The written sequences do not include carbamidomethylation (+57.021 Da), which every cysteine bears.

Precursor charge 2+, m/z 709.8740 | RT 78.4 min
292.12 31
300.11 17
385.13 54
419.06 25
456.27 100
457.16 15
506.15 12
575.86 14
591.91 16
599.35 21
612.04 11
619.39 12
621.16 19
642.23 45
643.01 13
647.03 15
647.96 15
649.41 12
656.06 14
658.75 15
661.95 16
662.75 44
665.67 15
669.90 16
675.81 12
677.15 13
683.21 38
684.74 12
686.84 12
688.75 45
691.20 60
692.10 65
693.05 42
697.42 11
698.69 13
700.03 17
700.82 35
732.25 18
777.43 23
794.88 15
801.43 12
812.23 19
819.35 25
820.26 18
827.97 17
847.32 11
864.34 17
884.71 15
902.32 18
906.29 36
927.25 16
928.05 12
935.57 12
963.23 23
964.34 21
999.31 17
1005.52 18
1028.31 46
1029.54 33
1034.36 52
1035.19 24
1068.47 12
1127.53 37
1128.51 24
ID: YQVTDVAWAPLR 99%
Formula: C66H99N17O18; Theoretical neutral mass: 1417.7354 Da; Bonds covered: 7 of 11; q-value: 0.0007; Measured neutral mass: 1417.733 Da
Peak identities: y3+ at 385.13; y4+ at 456.27; y5+ at 642.23; y7+ at 812.23; y8+ at 927.25; y9+ at 1028.31; y10+ at 1127.53; b2+ at 292.12; b7+ at 777.43; b8+ at 963.23; b9+ at 1034.36; precursor-H2O++ at 700.82; y4+ isotope at 457.16; y8+ isotope at 928.05; b9+ isotope at 1035.19; y10+ isotope at 1128.51

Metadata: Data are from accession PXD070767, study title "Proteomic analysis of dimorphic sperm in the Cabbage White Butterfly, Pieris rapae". Sample organism: Pieris rapae rapae. The protein sample was treated with trypsin for digestion. Measured on Orbitrap Fusion Lumos (CID). Low-resolution MS/MS; allow 0.5 m/z on fragment masses.